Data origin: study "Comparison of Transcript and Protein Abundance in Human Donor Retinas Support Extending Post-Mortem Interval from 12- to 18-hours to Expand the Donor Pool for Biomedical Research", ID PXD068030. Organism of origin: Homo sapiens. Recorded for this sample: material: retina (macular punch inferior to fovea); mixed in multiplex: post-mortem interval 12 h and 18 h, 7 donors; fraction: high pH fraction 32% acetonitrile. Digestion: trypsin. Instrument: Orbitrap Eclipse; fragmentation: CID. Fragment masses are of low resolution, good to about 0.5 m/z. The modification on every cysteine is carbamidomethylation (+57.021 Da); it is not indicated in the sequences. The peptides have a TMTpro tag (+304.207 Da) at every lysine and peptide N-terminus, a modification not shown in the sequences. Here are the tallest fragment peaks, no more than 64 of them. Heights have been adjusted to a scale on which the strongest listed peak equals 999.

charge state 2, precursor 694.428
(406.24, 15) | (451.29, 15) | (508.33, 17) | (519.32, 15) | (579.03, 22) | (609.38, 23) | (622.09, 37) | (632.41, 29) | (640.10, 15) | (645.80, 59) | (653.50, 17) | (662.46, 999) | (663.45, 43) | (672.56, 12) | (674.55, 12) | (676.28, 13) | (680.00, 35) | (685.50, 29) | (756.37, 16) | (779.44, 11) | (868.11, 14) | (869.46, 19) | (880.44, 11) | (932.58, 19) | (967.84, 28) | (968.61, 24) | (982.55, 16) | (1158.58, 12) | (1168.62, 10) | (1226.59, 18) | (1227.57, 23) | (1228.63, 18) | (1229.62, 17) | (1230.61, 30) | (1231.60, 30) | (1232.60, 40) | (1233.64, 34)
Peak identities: 451.29: y_1 +K; 508.33: y_2 +G; 609.38: y_3 +T; 632.41: b_3 +TLL; 779.44: b_4 +M(ox); 880.44: b_5 +T; 685.50: precursor-H2O^2
Best hit: TLLM(ox)TGK
ID confidence: very likely
Lower-ranked matches: none
Chemical formula: C49[13C]14H112N10[15N]4O17S; Backbone bonds with an ion: 4 of 6; Neutral mass: 1386.841 Da; Termini: one end was not made by the enzyme; Residues the ladder does not order: T1-L3